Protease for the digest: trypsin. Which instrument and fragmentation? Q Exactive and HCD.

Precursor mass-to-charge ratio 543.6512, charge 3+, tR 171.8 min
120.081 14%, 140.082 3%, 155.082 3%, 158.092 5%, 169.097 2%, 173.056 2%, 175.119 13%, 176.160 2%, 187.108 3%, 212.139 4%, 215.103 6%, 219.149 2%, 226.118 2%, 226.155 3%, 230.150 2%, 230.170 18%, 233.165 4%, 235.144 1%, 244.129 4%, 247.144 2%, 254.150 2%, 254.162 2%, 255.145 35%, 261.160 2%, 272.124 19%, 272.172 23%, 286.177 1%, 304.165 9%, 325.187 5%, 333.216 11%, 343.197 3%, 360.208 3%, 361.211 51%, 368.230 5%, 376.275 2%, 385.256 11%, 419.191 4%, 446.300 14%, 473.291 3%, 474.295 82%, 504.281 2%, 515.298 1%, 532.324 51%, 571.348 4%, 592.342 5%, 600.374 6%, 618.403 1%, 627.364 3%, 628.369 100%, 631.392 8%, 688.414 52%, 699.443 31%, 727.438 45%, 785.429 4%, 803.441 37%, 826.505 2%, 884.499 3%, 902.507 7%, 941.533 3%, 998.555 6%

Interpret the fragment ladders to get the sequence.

The precursor is at m/z 543.6512, its charge is 3+, and its neutral mass is 1627.932 Da.

For the y series, read from the C-terminus and start from water plus a proton (19.018):
y1 175.119: +156.101 = R
y2 272.172: +97.053 = P
y3 385.256: +113.084 = L/I
y4 532.324: +147.068 = F
y5 631.392: +99.068 = V
y6 688.414: +57.022 = G
y7 803.441: +115.027 = D
y8 902.507: +99.066 = V
Interval from the last y ion to the full peptide (MH+): 726.43 = an unresolved gap

With a proton (1.007) as the starting point, the b ladder from the N-terminus reads:
b1 361.211: +360.204 = M with the terminal +229.16
b2 474.295: +113.084 = L/I
b3 571.348: +97.053 = P
b4 628.369: +57.021 = G
b5 727.438: +99.069 = V
b6 826.505: +99.067 = V
b7 941.533: +115.028 = D
b8 998.555: +57.022 = G

Assigned peptide (tmt)-MIPGVVDGVFLPR, theoretical mass 1627.932 Da. Caveat: nothing in these steps tells L from I.

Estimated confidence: firm
Peak assignments: 120.081 [immonium F]; 155.082 [internal PG]; 158.092 [y1-NH3]; 173.056 [internal DG]; 175.119 [y1]; 187.108 [internal VD-CO]; 215.103 [internal VD]; 219.149 [internal VF-CO]; 230.170 [whole tag]; 233.165 [internal FL-CO]; 247.144 [internal VF]; 254.150 [internal PGV]; 254.162 [y2-H2O]; 255.145 [y2-NH3]; 261.160 [internal FL]; 272.124 [internal VDG]; 272.172 [y2]; 304.165 [internal GVF]; 333.216 [a1]; 361.211 [b1]; 368.230 [y3-NH3]; 385.256 [y3]; 419.191 [internal DGVF]; 446.300 [a2]; 474.295 [b2]; 515.298 [y4-NH3]; 532.324 [y4]; 571.348 [b3]; 600.374 [a4]; 628.369 [b4]; 631.392 [y5]; 688.414 [y6]; 699.443 [a5]; 727.438 [b5]; 785.429 [y7-H2O]; 803.441 [y7]; 826.505 [b6]; 884.499 [y8-H2O]; 902.507 [y8]; 941.533 [b7]; 998.555 [b8]